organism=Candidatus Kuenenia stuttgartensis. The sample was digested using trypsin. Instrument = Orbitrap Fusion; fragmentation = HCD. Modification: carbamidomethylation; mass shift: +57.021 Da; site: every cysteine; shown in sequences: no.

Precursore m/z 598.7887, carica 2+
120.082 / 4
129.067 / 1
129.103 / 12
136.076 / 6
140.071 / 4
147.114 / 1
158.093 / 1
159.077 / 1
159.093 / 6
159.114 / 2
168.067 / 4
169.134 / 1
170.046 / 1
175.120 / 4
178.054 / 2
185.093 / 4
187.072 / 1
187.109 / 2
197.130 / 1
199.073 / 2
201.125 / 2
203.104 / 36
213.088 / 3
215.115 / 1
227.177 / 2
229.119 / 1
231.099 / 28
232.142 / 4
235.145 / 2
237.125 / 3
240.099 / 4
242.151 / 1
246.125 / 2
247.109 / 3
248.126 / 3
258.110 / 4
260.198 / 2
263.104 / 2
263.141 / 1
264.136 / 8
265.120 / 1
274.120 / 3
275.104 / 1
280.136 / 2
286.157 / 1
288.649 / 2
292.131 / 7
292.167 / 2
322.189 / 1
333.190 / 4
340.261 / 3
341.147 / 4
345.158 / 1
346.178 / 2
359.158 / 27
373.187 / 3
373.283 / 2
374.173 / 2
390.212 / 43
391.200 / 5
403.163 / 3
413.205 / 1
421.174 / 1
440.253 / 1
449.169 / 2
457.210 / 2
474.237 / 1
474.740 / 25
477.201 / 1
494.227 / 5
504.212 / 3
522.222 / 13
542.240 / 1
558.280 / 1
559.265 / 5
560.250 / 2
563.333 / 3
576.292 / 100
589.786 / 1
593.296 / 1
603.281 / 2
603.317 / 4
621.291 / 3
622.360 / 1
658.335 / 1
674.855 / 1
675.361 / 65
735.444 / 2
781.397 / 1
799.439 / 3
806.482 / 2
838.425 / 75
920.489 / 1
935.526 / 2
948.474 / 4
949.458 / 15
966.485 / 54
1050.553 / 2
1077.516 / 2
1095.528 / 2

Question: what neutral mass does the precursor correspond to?
1195.563 Da. Working: subtract the proton mass 1.00728 from the m/z, then multiply by 2.

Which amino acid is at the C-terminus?
Arginine [R].

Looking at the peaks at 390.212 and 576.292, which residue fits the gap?
The gap is 186.080, which matches tryptophan (W), residue mass 186.079.

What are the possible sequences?
TEQYVWGTGR
Confidence in the match: 0.99

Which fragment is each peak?
ion	m/z
y5	576.292
y7	838.425
y6	675.361
y8	966.485
y4	390.212
a2	203.104
b2	231.099
b3	359.158
y8-H2O++	474.740
y8-NH3	949.458
b4	522.222
internal QY-CO	264.136
internal QY	292.131
imm Y	136.076
imm W	159.093
y5-NH3	559.265
internal QYV	391.200
a4	494.227
y2	232.142
y1	175.120
y3	333.190
b3-H2O	341.147
internal EQ	258.110
y8-H2O	948.474
internal EQ-H2O	240.099
internal EQY-H2O	403.163
y4-NH3	373.187
b5	621.291
b4-H2O	504.212
b2-H2O	213.088
b5-H2O	603.281
y9	1095.528
y5-NH3++	280.136
internal YV-CO	235.145
y9-H2O	1077.516
y5++	288.649
internal GT	159.077
internal EQY	421.174
a5	593.296
y5-H2O	558.280
y1-NH3	158.093
parent-H2O++	589.786
internal YV	263.141
y2-NH3	215.115
internal VW	286.157
y6-NH3	658.335
internal WGT	345.158

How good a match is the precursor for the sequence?
+0.6 ppm, based on a calculated m/z of 598.7884.

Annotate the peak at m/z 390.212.
For m/z 390.212, the assignment is y4: the last 4 residues (GTGR), charge 1+.

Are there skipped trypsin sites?
No.